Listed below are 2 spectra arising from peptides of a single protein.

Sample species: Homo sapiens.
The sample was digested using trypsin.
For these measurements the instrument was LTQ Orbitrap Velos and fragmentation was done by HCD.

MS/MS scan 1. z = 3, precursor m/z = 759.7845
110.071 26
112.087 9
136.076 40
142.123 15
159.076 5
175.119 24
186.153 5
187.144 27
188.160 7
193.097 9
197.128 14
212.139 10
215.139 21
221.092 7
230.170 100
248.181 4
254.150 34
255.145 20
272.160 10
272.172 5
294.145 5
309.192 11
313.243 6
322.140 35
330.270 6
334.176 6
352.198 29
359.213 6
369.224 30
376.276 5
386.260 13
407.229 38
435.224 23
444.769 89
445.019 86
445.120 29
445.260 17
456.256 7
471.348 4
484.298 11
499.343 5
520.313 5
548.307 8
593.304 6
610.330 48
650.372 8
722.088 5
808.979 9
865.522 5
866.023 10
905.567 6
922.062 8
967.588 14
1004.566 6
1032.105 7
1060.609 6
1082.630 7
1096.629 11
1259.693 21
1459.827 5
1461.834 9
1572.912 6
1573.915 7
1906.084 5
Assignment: ITGYIIK(+229.16)YEK(+229.16)PGSPPR - confident
Explained peaks: 112.087 -> imm R-NH3, 136.076 -> imm Y, 159.076 -> internal TG, 175.119 -> y1, 187.144 -> a2, 193.097 -> internal GY-CO, 197.128 -> b2-H2O, 215.139 -> b2, 221.092 -> internal GY, 230.170 -> cleaved tag, 254.150 -> b3-H2O, 255.145 -> y2-NH3, 272.160 -> b3, 272.172 -> y2, 322.140 -> internal TGY, 334.176 -> internal GYI, 352.198 -> y3-NH3, 369.224 -> y3, 407.229 -> a4, 435.224 -> b4, 456.256 -> y4, 471.348 -> internal IK(+229.16), 484.298 -> y7²⁺, 520.313 -> a5, 548.307 -> b5, 593.304 -> y6-NH3, 610.330 -> y6, 650.372 -> internal K(+229.16)YE, 722.088 -> y15³⁺, 808.979 -> y10²⁺, 865.522 -> y11²⁺, 866.023 -> y11²⁺ isotope, 922.062 -> y12²⁺, 967.588 -> y7, 1032.105 -> y14²⁺, 1082.630 -> y15²⁺, 1096.629 -> y8, 1259.693 -> y9

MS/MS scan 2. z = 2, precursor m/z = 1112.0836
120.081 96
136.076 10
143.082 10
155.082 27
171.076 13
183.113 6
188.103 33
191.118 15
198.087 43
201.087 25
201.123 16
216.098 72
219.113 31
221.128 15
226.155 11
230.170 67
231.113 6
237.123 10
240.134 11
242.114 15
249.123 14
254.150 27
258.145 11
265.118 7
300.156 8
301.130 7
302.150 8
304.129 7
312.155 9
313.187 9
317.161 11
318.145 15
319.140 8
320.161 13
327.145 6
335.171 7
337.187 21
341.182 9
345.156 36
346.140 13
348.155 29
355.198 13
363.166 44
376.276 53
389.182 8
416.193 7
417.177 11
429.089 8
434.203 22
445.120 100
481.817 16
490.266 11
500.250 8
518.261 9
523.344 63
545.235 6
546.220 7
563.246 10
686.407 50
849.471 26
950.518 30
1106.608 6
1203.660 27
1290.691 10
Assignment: NTFAEVTGLSPGVTYYFK(+229.16) - confident
Explained peaks: 120.081 -> imm F, 136.076 -> imm Y, 155.082 -> internal PG, 183.113 -> internal VT-H2O, 188.103 -> a2, 191.118 -> internal FA-CO, 198.087 -> b2-H2O, 201.087 -> internal AE, 201.123 -> internal VT, 216.098 -> b2, 219.113 -> internal FA, 221.128 -> internal TF-CO, 230.170 -> cleaved tag, 231.113 -> internal TF-H2O, 237.123 -> internal TY-CO, 240.134 -> internal VTG-H2O, 242.114 -> internal SPG, 249.123 -> internal TF, 254.150 -> internal PGV, 258.145 -> internal VTG, 265.118 -> internal TY, 300.156 -> internal AEV, 302.150 -> internal TFA-H2O, 320.161 -> internal TFA, 335.171 -> a3, 341.182 -> internal SPGV, 345.156 -> b3-H2O, 346.140 -> b3-NH3, 348.155 -> internal FAE, 355.198 -> internal GLSP, 363.166 -> b3, 376.276 -> y1, 416.193 -> b4-H2O, 417.177 -> b4-NH3, 434.203 -> b4, 518.261 -> internal PGVTY, 523.344 -> y2, 545.235 -> b5-H2O, 546.220 -> b5-NH3, 563.246 -> b5, 686.407 -> y3, 849.471 -> y4, 950.518 -> y5, 1106.608 -> y7, 1203.660 -> y8, 1290.691 -> y9

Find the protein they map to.
Fibronectin (FN1, P02751).